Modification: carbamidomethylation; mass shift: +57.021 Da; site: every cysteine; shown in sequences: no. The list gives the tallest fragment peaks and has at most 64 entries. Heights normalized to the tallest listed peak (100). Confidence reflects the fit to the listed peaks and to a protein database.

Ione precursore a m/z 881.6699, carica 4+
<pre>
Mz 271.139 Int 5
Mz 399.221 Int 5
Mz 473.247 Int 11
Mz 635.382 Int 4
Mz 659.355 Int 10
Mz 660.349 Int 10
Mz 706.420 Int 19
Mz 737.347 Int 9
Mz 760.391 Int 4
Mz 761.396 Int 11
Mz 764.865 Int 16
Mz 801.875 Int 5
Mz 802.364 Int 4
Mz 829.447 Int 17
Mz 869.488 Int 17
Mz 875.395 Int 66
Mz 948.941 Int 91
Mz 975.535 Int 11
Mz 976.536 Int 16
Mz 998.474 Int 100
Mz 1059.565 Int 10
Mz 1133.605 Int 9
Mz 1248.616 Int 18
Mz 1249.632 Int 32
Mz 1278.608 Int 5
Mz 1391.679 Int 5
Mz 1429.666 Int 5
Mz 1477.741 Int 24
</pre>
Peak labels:
  737.35 y12++
  801.88 y13++ +E
  875.40 y14++ +F
  948.94 y15++ +F
  998.47 y16++ +V
  635.38 b6
  706.42 b7 +A
  869.49 b8 +Y
  1429.67 b13
  764.87 b14++ +V
Top hit: VATHILAYEDDSNVVFFEGNYTEYEADRKK
P(correct): 0.90
Competing matches: none in contention
Modified residues: none | Explained intensity: 62% | Cleavages seen: 9 of 29 | Protein: Energy-dependent translational throttle protein EttA (ettA, Q88Q24) | Neutral mass: 3522.650 Da | Residues whose order the peaks leave open: V1-L6, E9-N13, G19-K30

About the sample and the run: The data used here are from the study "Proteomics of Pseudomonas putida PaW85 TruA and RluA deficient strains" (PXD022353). Biological source: Pseudomonas putida KT2440. Sample details: strain: PaW85 (KT2440 isogenic); material: whole cells; genotype: wild type; medium: M9 glucose + casamino acids; time: mid-log phase. The protease here was trypsin. The data come from LTQ Orbitrap XL.